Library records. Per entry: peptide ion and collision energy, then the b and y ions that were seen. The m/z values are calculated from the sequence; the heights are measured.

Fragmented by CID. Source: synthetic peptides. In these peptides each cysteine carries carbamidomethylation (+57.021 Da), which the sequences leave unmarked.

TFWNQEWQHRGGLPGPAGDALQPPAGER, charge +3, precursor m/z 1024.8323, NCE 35
[432.220, 2.0] [y4]
[434.238, 1.0] [y8^2]
[435.203, 2.0] [b3]
[469.756, 4.0] [y9^2]
[529.273, 7.0] [y5]
[549.246, 4.0] [b4]
[626.326, 89.0] [y6]
[629.275, 1.0] [b9^2]
[639.826, 8.0] [y13^2]
[668.336, 1.0] [y14^2]
[677.304, 3.0] [b5]
[707.326, 11.0] [b10^2]
[716.863, 80.0] [y15^2]
[735.837, 2.0] [b11^2]
[754.384, 13.0] [y7]
[764.347, 32.0] [b12^2]
[773.405, 8.0] [y16^2]
[806.347, 21.0] [b6]
[820.889, 73.0] [b13^2]
[867.468, 14.0] [y8]
[869.416, 9.0] [b14^2]
[897.927, 22.0] [b15^2]
[908.477, 39.0] [y19^2]
[938.505, 60.0] [y9]
[946.453, 4.0] [b16^2]
[977.006, 50.0] [y20^2]
[981.972, 16.0] [b17^2]
[992.426, 16.0] [b7]
[1010.482, 15.0] [b18^2]
[1041.035, 15.0] [y21^2]
[1053.532, 10.0] [y10]
[1067.996, 66.0] [b19^2]
[1103.514, 13.0] [b20^2]
[1110.554, 17.0] [y11]
[1120.485, 3.0] [b8]
[1134.075, 40.0] [y22^2]
[1160.056, 22.0] [b21^2]
[1181.591, 4.0] [y12]
[1198.596, 33.0] [y23^2]
[1224.086, 100.0] [b22^2]
[1257.544, 8.0] [b9]
[1262.626, 14.0] [y24^2]
[1272.612, 4.0] [b23^2]
[1278.644, 15.0] [y13]
[1319.647, 23.0] [y25^2]
[1335.665, 11.0] [y14]
[1356.657, 3.0] [b25^2]
[1412.687, 19.0] [y26^2]
[1413.645, 11.0] [b10]
[1432.718, 65.0] [y15]
[1449.689, 8.0] [b27^2]
[1470.666, 1.0] [b11]
[1527.688, 3.0] [b12]
[1545.802, 2.0] [y16]
[1602.823, 2.0] [y17]
[1640.772, 39.0] [b13]
[1659.845, 5.0] [y18]

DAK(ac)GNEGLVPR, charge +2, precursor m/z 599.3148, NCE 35
[175.119, 3.0] [y1]
[272.172, 100.0] [y2]
[357.177, 31.0] [b3]
[371.240, 51.0] [y3]
[414.198, 3.0] [b4]
[484.324, 2.0] [y4]
[506.283, 53.0] [y9^2]
[528.241, 3.0] [b5]
[541.346, 15.0] [y5]
[657.284, 7.0] [b6]
[670.388, 6.0] [y6]
[714.305, 1.0] [b7]
[784.431, 6.0] [y7]
[827.389, 18.0] [b8]
[841.453, 60.0] [y8]
[926.458, 79.0] [b9]
[1011.558, 2.0] [y9]

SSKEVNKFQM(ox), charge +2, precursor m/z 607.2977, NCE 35
[294.112, 8.0] [y2]
[303.166, 13.0] [b3]
[323.164, 2.0] [b6^2]
[391.697, 5.0] [y6^2]
[432.209, 26.0] [b4]
[441.180, 22.0] [y3]
[456.218, 2.0] [y7^2]
[460.745, 2.0] [b8^2]
[520.266, 100.0] [y8^2]
[524.775, 32.0] [b9^2]
[531.277, 45.0] [b5]
[563.782, 13.0] [y9^2]
[569.275, 36.0] [y4]
[645.320, 10.0] [b6]
[683.318, 67.0] [y5]
[773.415, 27.0] [b7]
[782.387, 66.0] [y6]
[911.429, 58.0] [y7]
[920.484, 26.0] [b8]
[1039.524, 6.0] [y8]
[1048.542, 38.0] [b9]

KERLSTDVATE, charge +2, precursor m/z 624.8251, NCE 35
[249.108, 19.0] [y2]
[258.145, 1.0] [b2]
[320.145, 4.0] [y3]
[358.208, 2.0] [b6^2]
[414.246, 4.0] [b3]
[415.722, 8.0] [b7^2]
[419.214, 7.0] [y4]
[465.256, 15.0] [b8^2]
[496.256, 2.0] [y9^2]
[500.775, 42.0] [b9^2]
[527.330, 5.0] [b4]
[534.241, 3.0] [y5]
[551.299, 100.0] [b10^2]
[560.778, 15.0] [y10^2]
[614.362, 5.0] [b5]
[715.410, 4.0] [b6]
[830.437, 39.0] [b7]
[835.404, 2.0] [y8]
[929.505, 31.0] [b8]
[991.505, 5.0] [y9]
[1000.542, 49.0] [b9]
[1101.590, 4.0] [b10]
[1120.548, 6.0] [y10]

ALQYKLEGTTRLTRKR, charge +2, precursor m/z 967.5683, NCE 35
[476.250, 2.1] [b4]
[717.429, 4.3] [b6]
[811.478, 2.1] [y13^2]
[816.465, 14.9] [b14^2]
[829.548, 4.3] [y6]
[846.472, 25.5] [b7]
[880.513, 100.0] [b15^2]
[903.493, 10.6] [b8]
[930.596, 2.1] [y7]
[932.050, 4.3] [y15^2]
[1088.665, 21.3] [y9]
[1261.690, 4.3] [b11]
[1631.923, 2.1] [b14]
[1760.018, 4.3] [b15]

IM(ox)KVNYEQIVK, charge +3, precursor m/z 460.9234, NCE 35
[147.113, 8.0] [y1]
[180.136, 15.0] [y3^2]
[244.166, 2.0] [y4^2]
[244.649, 1.0] [b4^2]
[246.181, 6.0] [y2]
[261.127, 6.0] [b2]
[359.265, 5.0] [y3]
[383.202, 3.0] [b6^2]
[389.222, 4.0] [b3]
[390.219, 8.0] [y6^2]
[447.240, 6.0] [y7^2]
[487.324, 20.0] [y4]
[488.290, 7.0] [b4]
[496.774, 1.0] [y8^2]
[511.752, 13.0] [b8^2]
[560.822, 47.0] [y9^2]
[568.294, 15.0] [b9^2]
[602.333, 34.0] [b5]
[616.366, 19.0] [y5]
[617.829, 19.0] [b10^2]
[634.339, 100.0] [y10^2]
[765.396, 2.0] [b6]
[779.430, 8.0] [y6]
[893.473, 3.0] [y7]
[894.439, 2.0] [b7]
[992.541, 3.0] [y8]
[1022.498, 1.0] [b8]

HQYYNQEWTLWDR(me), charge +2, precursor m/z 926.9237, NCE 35
[266.125, 5.0] [b2]
[304.162, 2.0] [y2]
[429.188, 14.0] [b3]
[490.241, 15.0] [y3]
[592.251, 6.0] [b4]
[603.325, 12.0] [y4]
[631.302, 3.0] [y9^2]
[682.307, 2.0] [b10^2]
[704.373, 34.0] [y5]
[706.294, 8.0] [b5]
[775.347, 1.0] [b11^2]
[794.365, 6.0] [y11^2]
[834.353, 11.0] [b6]
[858.394, 11.0] [y12^2]
[890.452, 29.0] [y6]
[963.396, 16.0] [b7]
[1019.495, 29.0] [y7]
[1147.553, 17.0] [y8]
[1149.475, 13.0] [b8]
[1250.522, 7.0] [b9]
[1261.596, 33.0] [y9]
[1363.607, 6.0] [b10]
[1424.659, 64.0] [y10]
[1549.686, 6.0] [b11]
[1587.723, 100.0] [y11]
[1664.713, 12.0] [b12]
[1715.781, 2.0] [y12]

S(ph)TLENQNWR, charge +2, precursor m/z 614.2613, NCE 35
[175.119, 5.0] [y1]
[269.053, 3.0] [b2]
[359.175, 3.0] [y5^2]
[361.198, 34.0] [y2]
[382.137, 29.0] [b3]
[423.696, 4.0] [y6^2]
[475.241, 43.0] [y3]
[480.238, 34.0] [y7^2]
[511.180, 39.0] [b4]
[530.762, 5.0] [y8^2]
[603.300, 26.0] [y4]
[625.223, 3.0] [b5]
[717.343, 100.0] [y5]
[753.281, 14.0] [b6]
[846.385, 90.0] [y6]
[867.324, 11.0] [b7]
[959.469, 12.0] [y7]
[1053.404, 9.0] [b8]

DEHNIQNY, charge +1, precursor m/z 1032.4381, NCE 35
[382.136, 10.0] [b3]
[424.183, 2.0] [y3]
[496.179, 56.0] [b4]
[609.263, 100.0] [b5]
[651.310, 6.0] [y5]
[737.321, 68.0] [b6]
[788.369, 49.0] [y6]
[851.364, 64.0] [b7]
[917.411, 16.0] [y7]

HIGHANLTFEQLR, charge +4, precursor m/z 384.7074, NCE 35
[172.761, 2.5] [b5^3]
[175.119, 16.1] [y1]
[208.634, 7.4] [y3^2]
[210.775, 2.5] [b6^3]
[251.150, 2.5] [b2]
[258.638, 2.5] [b5^2]
[273.156, 2.5] [y4^2]
[282.152, 17.3] [b8^3]
[288.203, 33.3] [y2]
[315.659, 3.7] [b6^2]
[331.175, 3.7] [b9^3]
[346.690, 12.3] [y5^2]
[372.201, 23.5] [b7^2]
[374.189, 67.9] [b10^3]
[416.262, 77.8] [y3]
[416.876, 29.6] [b11^3]
[422.725, 100.0] [b8^2]
[454.570, 3.7] [b12^3]
[466.921, 2.5] [y12^3]
[496.259, 77.8] [b9^2]
[545.304, 17.3] [y4]
[546.296, 7.4] [y9^2]
[560.780, 33.3] [b10^2]
[624.810, 6.2] [b11^2]
[692.373, 4.9] [y5]